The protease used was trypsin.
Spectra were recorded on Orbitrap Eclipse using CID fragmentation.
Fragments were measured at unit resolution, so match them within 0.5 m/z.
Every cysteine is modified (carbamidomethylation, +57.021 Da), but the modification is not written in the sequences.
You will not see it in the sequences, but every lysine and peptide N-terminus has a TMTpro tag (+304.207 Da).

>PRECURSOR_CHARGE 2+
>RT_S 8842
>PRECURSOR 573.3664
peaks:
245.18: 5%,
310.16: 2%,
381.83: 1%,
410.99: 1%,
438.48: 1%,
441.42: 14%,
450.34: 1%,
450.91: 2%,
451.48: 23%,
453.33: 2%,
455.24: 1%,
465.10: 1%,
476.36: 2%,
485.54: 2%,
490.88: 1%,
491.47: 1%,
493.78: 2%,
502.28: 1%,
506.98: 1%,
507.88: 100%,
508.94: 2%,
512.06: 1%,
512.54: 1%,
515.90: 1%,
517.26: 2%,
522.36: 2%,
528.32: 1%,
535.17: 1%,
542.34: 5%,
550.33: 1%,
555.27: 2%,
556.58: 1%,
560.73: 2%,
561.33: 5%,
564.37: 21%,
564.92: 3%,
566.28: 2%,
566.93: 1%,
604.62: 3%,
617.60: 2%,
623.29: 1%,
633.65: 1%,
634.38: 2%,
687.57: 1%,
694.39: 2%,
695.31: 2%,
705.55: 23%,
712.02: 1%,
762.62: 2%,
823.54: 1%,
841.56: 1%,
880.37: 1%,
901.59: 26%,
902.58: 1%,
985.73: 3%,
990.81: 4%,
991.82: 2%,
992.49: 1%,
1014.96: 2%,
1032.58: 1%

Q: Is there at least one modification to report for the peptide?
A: No, none to report.

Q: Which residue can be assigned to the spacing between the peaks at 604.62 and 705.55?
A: The match is threonine (T): gap 100.93, residue mass 101.05.

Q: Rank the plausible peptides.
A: WITPVLL [0.95]

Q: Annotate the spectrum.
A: 245.18 y2, 441.42 y4, 542.34 y5, 604.62 b2, 705.55 b3, 901.59 b5, 564.37 p-H2O^2, 902.58 b5 13C